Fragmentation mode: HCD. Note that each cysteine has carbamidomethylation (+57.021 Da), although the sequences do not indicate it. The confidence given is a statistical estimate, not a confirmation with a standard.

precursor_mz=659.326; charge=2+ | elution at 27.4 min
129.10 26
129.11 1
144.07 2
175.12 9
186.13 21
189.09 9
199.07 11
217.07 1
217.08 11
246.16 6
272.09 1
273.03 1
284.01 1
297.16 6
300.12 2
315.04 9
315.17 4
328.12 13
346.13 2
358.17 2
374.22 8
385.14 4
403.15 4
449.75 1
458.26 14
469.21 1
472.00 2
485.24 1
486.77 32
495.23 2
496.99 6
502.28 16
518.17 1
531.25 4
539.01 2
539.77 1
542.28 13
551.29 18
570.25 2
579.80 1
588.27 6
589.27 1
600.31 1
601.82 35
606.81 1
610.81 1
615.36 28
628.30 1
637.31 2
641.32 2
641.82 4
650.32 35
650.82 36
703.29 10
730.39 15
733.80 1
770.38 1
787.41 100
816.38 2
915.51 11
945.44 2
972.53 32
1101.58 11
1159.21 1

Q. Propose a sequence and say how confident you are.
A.
  DTEGKGDIQQAR 99%

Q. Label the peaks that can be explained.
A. 175.12 = y1, 246.16 = y2, 374.22 = y3, 502.28 = y4, 615.36 = y5, 730.39 = y6, 787.41 = y7, 915.51 = y8, 458.26 = y8^2, 972.53 = y9, 486.77 = y9^2, 1101.58 = y10, 551.29 = y10^2, 601.82 = y11^2, 217.08 = b2, 346.13 = b3, 403.15 = b4, 531.25 = b5, 588.27 = b6, 703.29 = b7, 816.38 = b8, 770.38 = y7-NH3, 449.75 = y8-NH3^2, 542.28 = y10-H2O^2, 199.07 = b2-H2O, 328.12 = b3-H2O, 385.14 = b4-H2O, 189.09 = a2, 650.32 = precursor-H2O^2, 650.82 = precursor-NH3^2, 186.13 = internal GK, 297.16 = internal EGK-H2O, 315.17 = internal EGK, 358.17 = internal GKGD

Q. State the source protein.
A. BAG family molecular chaperone regulator 5 (BAG5, Q9UL15), residues 57 to 68.